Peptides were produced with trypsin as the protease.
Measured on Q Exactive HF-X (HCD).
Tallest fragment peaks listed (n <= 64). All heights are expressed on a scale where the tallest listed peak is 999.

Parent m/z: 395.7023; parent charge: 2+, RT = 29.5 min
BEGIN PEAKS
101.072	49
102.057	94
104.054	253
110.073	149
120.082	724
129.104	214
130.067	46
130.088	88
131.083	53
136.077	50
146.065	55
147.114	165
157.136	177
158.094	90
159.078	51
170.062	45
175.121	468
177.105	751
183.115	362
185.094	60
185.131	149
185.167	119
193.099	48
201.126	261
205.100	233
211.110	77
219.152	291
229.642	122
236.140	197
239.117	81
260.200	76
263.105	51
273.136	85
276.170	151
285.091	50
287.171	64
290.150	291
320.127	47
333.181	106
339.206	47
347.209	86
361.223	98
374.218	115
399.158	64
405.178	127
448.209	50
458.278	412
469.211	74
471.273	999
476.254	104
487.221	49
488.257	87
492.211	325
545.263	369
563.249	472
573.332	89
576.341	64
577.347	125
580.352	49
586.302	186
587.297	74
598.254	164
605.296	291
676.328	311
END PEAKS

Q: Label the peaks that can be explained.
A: y1 +R at 175.121 | y3 +AQ at 374.218 | y4 +P at 471.273 | y4 2+ at 236.140 | y5 +D at 586.302 | b2 +GF at 205.100 | b3 +D at 320.127 | y1-NH3 at 158.094 | a2 at 177.105 | Q immonium at 101.072 | F immonium at 120.082

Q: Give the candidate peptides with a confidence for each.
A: GFDPAQR
Confidence: probable
Other contenders: -

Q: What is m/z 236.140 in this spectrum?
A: m/z 236.140 is due to y4 2+, that is, the last 4 residues (PAQR), charge 2+.

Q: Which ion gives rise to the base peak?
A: m/z 471.273 is identified as y4, representing the last 4 residues (PAQR), charge 1+.

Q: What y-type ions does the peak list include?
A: y1, y3, y4 and y5.